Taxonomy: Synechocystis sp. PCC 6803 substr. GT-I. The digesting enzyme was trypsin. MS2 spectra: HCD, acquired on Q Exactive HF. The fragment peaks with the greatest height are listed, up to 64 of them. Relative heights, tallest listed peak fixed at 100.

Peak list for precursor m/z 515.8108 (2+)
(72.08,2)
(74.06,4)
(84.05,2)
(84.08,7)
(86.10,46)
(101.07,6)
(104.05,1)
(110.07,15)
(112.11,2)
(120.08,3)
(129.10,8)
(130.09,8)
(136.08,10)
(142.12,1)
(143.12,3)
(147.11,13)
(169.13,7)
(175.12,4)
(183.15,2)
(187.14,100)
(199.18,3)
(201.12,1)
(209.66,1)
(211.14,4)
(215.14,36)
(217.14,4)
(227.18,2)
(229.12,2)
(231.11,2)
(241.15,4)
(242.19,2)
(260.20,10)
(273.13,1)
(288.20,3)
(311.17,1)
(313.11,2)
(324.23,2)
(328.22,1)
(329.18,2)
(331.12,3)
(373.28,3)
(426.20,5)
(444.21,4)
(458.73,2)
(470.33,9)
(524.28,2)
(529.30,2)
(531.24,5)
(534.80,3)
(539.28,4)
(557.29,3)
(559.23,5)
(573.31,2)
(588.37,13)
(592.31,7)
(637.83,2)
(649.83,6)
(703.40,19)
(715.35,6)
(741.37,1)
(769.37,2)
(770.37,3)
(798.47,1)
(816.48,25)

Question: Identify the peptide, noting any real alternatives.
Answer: TLLDGGTILK - 99%

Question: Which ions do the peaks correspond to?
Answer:
m/z 187.14: a2
m/z 86.10: Imm-L/I
m/z 215.14: b2
m/z 816.48: y8
m/z 703.40: y7
m/z 588.37: y6
m/z 147.11: y1
m/z 260.20: y2
m/z 129.10: y1-H2O
m/z 130.09: y1-NH3
m/z 84.08: Imm-K-NH3
m/z 74.06: a1
m/z 539.28: b6-H2O
m/z 557.29: b6
m/z 199.18: int(LL-CO)
m/z 373.28: y3
m/z 331.12: int(DGGT)
m/z 329.18: int(GGTI)
m/z 229.12: int(LD)
m/z 242.19: y2-H2O
m/z 529.30: a6
m/z 227.18: int(LL)
m/z 328.22: b3
m/z 201.12: int(LD-CO)
m/z 798.47: y8-H2O

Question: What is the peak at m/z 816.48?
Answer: Assignment for m/z 816.48: y8, i.e. the last 8 residues (LDGGTILK), charge 1+.

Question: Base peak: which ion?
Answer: m/z 187.14 corresponds to a2, i.e. the first 2 residues (TL), charge 1+, minus CO.

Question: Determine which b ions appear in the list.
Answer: b2, b3 and b6.

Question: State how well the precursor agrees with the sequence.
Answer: By calculation the m/z is 515.8108, which means an error of 0.0 ppm.